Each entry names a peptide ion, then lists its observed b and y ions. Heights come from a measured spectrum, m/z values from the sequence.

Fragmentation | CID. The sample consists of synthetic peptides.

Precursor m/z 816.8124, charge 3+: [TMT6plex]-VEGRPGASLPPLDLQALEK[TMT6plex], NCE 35
329.24|30 <b1>
336.21|10 <b4²⁺>
376.28|140 <y1>
448.76|10 <b7²⁺>
458.28|50 <b2>
492.28|60 <b8²⁺>
505.32|160 <y2>
548.82|80 <b9²⁺>
597.35|110 <b10²⁺>
618.40|190 <y3>
628.38|20 <y9²⁺>
645.87|50 <b11²⁺>
671.40|40 <b4>
676.90|320 <y10²⁺>
689.44|290 <y4>
702.41|60 <b12²⁺>
759.93|1000 <b13²⁺>
825.48|50 <b6>
880.50|460 <b15²⁺>
889.52|10 <y15²⁺>
896.52|20 <b7>
916.02|300 <b16²⁺>
930.58|470 <y6>
967.57|20 <y16²⁺>
972.56|150 <b17²⁺>
983.55|30 <b8>
996.08|130 <y17²⁺>
1037.08|170 <b18²⁺>
1045.61|90 <y7>
1060.60|90 <y18²⁺>
1096.63|170 <b9>
1158.69|10 <y8>
1255.75|60 <y9>
1352.80|90 <y10>
1403.82|10 <b12>
1518.85|30 <b13>
1631.93|10 <b14>

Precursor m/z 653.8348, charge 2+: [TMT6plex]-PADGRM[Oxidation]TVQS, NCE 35
513.29|1000 <b3>
537.28|67 <b8²⁺>
601.31|400 <b9²⁺>
794.38|667 <y7>

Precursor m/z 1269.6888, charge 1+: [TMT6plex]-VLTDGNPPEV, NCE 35
441.23|70 <y4>
442.32|50 <b2>
543.37|40 <b3>
658.40|500 <b4>
715.42|70 <b5>
828.37|20 <y8>
829.46|1000 <b6>
926.51|130 <b7>
941.46|20 <y9>
1152.61|190 <b9>

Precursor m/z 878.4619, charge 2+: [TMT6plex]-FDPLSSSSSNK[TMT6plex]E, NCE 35
377.24|90 <b1>
492.27|1000 <b2>
505.32|30 <y2>
619.36|30 <y3>
632.83|10 <y10²⁺>
690.35|10 <y11²⁺>
702.40|70 <b4>
706.39|50 <y4>
789.43|40 <b5>
793.43|80 <y5>
804.94|80 <b11²⁺>
963.50|20 <b7>
967.49|80 <y7>
1050.53|20 <b8>
1054.52|120 <y8>
1137.56|20 <b9>
1167.61|30 <y9>
1251.61|20 <b10>
1264.66|830 <y10>
1379.69|50 <y11>

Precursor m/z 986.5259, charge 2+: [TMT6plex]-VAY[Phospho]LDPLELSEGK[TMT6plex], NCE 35
329.24|60 <b1>
376.28|40 <y1>
400.28|40 <b2>
433.30|90 <y2>
562.34|30 <y3>
643.31|70 <b3>
649.37|100 <y4>
756.39|70 <b4>
762.46|110 <y5>
871.42|970 <b5>
891.50|70 <y6>
968.47|110 <b6>
1004.58|10 <y7>
1081.55|40 <b7>
1101.64|1000 <y8>
1210.60|80 <b8>
1216.66|80 <y9>
1323.68|50 <b9>
1329.75|40 <y10>
1539.75|30 <b11>
1572.78|20 <y11>
1596.78|20 <b12>
1643.81|70 <y12>